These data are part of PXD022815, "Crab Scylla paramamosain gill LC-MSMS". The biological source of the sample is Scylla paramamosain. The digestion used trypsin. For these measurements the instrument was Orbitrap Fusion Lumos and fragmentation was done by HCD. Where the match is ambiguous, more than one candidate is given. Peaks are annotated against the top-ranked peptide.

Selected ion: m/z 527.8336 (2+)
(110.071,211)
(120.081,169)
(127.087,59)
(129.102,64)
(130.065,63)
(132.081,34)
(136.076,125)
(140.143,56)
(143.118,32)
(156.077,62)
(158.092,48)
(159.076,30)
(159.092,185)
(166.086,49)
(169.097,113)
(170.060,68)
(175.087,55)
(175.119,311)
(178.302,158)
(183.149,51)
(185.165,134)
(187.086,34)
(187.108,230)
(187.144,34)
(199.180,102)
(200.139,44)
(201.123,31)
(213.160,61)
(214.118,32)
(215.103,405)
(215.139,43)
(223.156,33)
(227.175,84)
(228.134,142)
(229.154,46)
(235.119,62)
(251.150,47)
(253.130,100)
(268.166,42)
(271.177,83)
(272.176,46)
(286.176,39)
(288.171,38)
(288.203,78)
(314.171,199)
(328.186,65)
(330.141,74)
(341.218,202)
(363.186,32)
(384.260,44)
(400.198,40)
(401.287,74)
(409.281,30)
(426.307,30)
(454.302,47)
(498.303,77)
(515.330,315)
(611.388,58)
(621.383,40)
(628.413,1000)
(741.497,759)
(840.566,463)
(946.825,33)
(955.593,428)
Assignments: 158.092 is y1-NH3 | 175.119 is y1 | 185.165 is VI-CO internal | 187.108 is a2 | 199.180 is IL-CO internal | 200.139 is LN-CO internal | 213.160 is VI internal | 215.103 is b2 | 227.175 is IL internal | 228.134 is LN internal | 271.177 is y2-NH3 | 286.176 is a3 | 288.203 is y2 | 314.171 is b3 | 328.186 is DVI internal | 341.218 is ILN internal | 384.260 is y3-NH3 | 401.287 is y3 | 454.302 is ILNL internal | 498.303 is y4-NH3 | 515.330 is y4 | 611.388 is y5-NH3 | 628.413 is y5 | 741.497 is y6 | 840.566 is y7 | 955.593 is y8
Candidate peptides:
#1 VDVILNLIR, 0.99
Modifications: none
Formula: C48H87N13O13
Backbone bonds with an ion: 8 of 8
Protein's organism: Scylla paramamosain
Precursor neutral mass: 1053.653 Da
Peptide ends: one end was not made by the enzyme
Residues the ladder does not order: none